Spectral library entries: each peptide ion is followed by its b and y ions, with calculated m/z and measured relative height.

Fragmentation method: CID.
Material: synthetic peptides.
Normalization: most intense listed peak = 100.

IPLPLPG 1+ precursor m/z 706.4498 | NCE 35
Ion at 211.1441, int. 9.0 "b2"
Ion at 286.1761, int. 2.0 "y3"
Ion at 324.2282, int. 24.0 "b3"
Ion at 383.2289, int. 58.0 "y4"
Ion at 421.2809, int. 34.0 "b4"
Ion at 496.3130, int. 21.0 "y5"
Ion at 534.3650, int. 100.0 "b5"
Ion at 593.3657, int. 16.0 "y6"
Ion at 631.4178, int. 3.0 "b6"

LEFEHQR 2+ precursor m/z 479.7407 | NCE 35
Ion at 175.1190, int. 5.0 "y1"
Ion at 243.1339, int. 38.0 "b2"
Ion at 285.1432, int. 2.0 "y4++"
Ion at 303.1775, int. 23.0 "y2"
Ion at 328.6556, int. 2.0 "b5++"
Ion at 358.6774, int. 100.0 "y5++"
Ion at 390.2024, int. 7.0 "b3"
Ion at 423.1987, int. 27.0 "y6++"
Ion at 440.2365, int. 42.0 "y3"
Ion at 519.2449, int. 8.0 "b4"
Ion at 569.2791, int. 29.0 "y4"
Ion at 656.3038, int. 17.0 "b5"
Ion at 716.3475, int. 89.0 "y5"
Ion at 784.3624, int. 3.0 "b6"
Ion at 845.3900, int. 4.0 "y6"

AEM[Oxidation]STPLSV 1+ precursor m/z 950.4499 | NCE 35
Ion at 318.2024, int. 2.0 "y3"
Ion at 348.1224, int. 8.0 "b3"
Ion at 415.2551, int. 100.0 "y4"
Ion at 435.1544, int. 3.0 "b4"
Ion at 516.3028, int. 8.0 "y5"
Ion at 536.2021, int. 35.0 "b5"
Ion at 603.3348, int. 4.0 "y6"
Ion at 633.2549, int. 3.0 "b6"
Ion at 746.3389, int. 42.0 "b7"
Ion at 750.3702, int. 8.0 "y7"
Ion at 833.3710, int. 58.0 "b8"

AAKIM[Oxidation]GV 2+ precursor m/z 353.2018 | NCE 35
Ion at 118.0863, int. 4.0 "y1"
Ion at 143.0815, int. 30.0 "b2"
Ion at 175.1077, int. 24.0 "y2"
Ion at 266.1516, int. 1.0 "b5++"
Ion at 271.1765, int. 3.0 "b3"
Ion at 294.6623, int. 5.0 "b6++"
Ion at 317.6833, int. 2.0 "y6++"
Ion at 322.1431, int. 19.0 "y3"
Ion at 384.2605, int. 7.0 "b4"
Ion at 435.2272, int. 12.0 "y4"
Ion at 531.2960, int. 47.0 "b5"
Ion at 563.3221, int. 100.0 "y5"
Ion at 588.3174, int. 16.0 "b6"
Ion at 634.3593, int. 16.0 "y6"

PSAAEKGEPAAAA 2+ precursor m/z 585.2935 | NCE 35
Ion at 256.1292, int. 1.0 "b3"
Ion at 303.1663, int. 1.0 "y4"
Ion at 327.1663, int. 2.0 "b4"
Ion at 400.2191, int. 16.0 "y5"
Ion at 456.2089, int. 6.0 "b5"
Ion at 457.7325, int. 2.0 "y10++"
Ion at 469.7325, int. 5.0 "b10++"
Ion at 493.2511, int. 2.0 "y11++"
Ion at 505.2511, int. 51.0 "b11++"
Ion at 529.2617, int. 2.0 "y6"
Ion at 536.7671, int. 69.0 "y12++"
Ion at 540.7697, int. 100.0 "b12++"
Ion at 714.3781, int. 3.0 "y8"
Ion at 770.3679, int. 20.0 "b8"
Ion at 843.4207, int. 4.0 "y9"
Ion at 867.4207, int. 1.0 "b9"
Ion at 914.4578, int. 1.0 "y10"
Ion at 938.4578, int. 5.0 "b10"
Ion at 985.4949, int. 4.0 "y11"
Ion at 1009.4949, int. 10.0 "b11"
Ion at 1072.5270, int. 1.0 "y12"

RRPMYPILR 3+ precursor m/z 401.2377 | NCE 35
Ion at 157.1084, int. 10.8 "b2++"
Ion at 175.1190, int. 43.2 "y1"
Ion at 201.1472, int. 10.8 "y3++"
Ion at 249.6736, int. 32.4 "y4++"
Ion at 271.1550, int. 21.6 "b4++"
Ion at 288.2030, int. 29.7 "y2"
Ion at 313.2095, int. 10.8 "b2"
Ion at 331.2052, int. 8.1 "y5++"
Ion at 352.6867, int. 27.0 "b5++"
Ion at 410.2623, int. 2.7 "b3"
Ion at 445.2519, int. 10.8 "y7++"
Ion at 457.7551, int. 100.0 "b7++"
Ion at 498.3398, int. 97.3 "y4"
Ion at 514.2971, int. 91.9 "b8++"
Ion at 523.3024, int. 24.3 "y8++"
Ion at 661.4032, int. 10.8 "y5"
Ion at 704.3661, int. 5.4 "b5"
Ion at 889.4964, int. 10.8 "y7"

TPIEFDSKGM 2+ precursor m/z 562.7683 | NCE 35
Ion at 199.1077, int. 11.0 "b2"
Ion at 207.0798, int. 12.0 "y2"
Ion at 269.1205, int. 2.0 "y5++"
Ion at 312.1918, int. 26.0 "b3"
Ion at 335.1747, int. 7.0 "y3"
Ion at 342.6547, int. 2.0 "y6++"
Ion at 407.1760, int. 2.0 "y7++"
Ion at 422.2068, int. 55.0 "y4"
Ion at 441.2344, int. 44.0 "b4"
Ion at 459.7320, int. 11.0 "b8++"
Ion at 463.7180, int. 15.0 "y8++"
Ion at 488.2427, int. 21.0 "b9++"
Ion at 512.2444, int. 90.0 "y9++"
Ion at 537.2337, int. 28.0 "y5"
Ion at 588.3028, int. 10.0 "b5"
Ion at 684.3021, int. 100.0 "y6"
Ion at 703.3297, int. 49.0 "b6"
Ion at 790.3618, int. 13.0 "b7"
Ion at 813.3447, int. 78.0 "y7"
Ion at 918.4567, int. 27.0 "b8"
Ion at 926.4288, int. 40.0 "y8"
Ion at 975.4782, int. 7.0 "b9"
Ion at 1023.4816, int. 3.0 "y9"